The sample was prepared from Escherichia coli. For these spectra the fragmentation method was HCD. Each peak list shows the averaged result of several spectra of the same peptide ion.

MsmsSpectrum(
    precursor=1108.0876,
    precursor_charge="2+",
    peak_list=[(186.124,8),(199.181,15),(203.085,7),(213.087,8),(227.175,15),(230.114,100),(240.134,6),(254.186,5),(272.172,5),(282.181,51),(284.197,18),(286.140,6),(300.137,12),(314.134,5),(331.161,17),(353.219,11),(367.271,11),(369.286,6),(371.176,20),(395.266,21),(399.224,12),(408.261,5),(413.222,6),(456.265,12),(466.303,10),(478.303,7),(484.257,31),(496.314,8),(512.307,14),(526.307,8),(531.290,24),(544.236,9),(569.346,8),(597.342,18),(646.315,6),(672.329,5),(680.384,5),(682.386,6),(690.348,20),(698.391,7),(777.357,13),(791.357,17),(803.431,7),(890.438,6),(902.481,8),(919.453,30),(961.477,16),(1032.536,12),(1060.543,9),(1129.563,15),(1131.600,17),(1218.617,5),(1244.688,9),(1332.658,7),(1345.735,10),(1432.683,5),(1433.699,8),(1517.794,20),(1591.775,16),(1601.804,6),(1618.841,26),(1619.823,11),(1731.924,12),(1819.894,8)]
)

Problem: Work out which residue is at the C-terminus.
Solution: Asparagine (N).

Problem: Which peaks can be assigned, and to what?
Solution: 230.114 (y2) | 282.181 (PAL internal) | 484.257 (b5) | 919.453 (y8) | 1618.841 (y15) | 395.266 (PALL internal) | 371.176 (b4) | 1517.794 (y14) | 597.342 (b6) | 791.357 (y7) | 1131.600 (y10) | 331.161 (y3) | 199.181 (LL-CO internal) | 227.175 (LL internal) | 1032.536 (y9) | 456.265 (a5) | 1731.924 (y16) | 300.137 (b3) | 1619.823 (y15 M+1) | 353.219 (APAL internal) | 1345.735 (y12) | 1244.688 (y11) | 569.346 (a6) | 496.314 (PALLT internal) | 213.087 (y2-NH3) | 203.085 (b2) | 698.391 (b7) | 1601.804 (y15-NH3) | 240.134 (APA internal) | 680.384 (b7-H2O) | 314.134 (y3-NH3)

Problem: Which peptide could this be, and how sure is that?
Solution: MAPALLTGN(+0.98)TIVIKPSEFTPN (99%)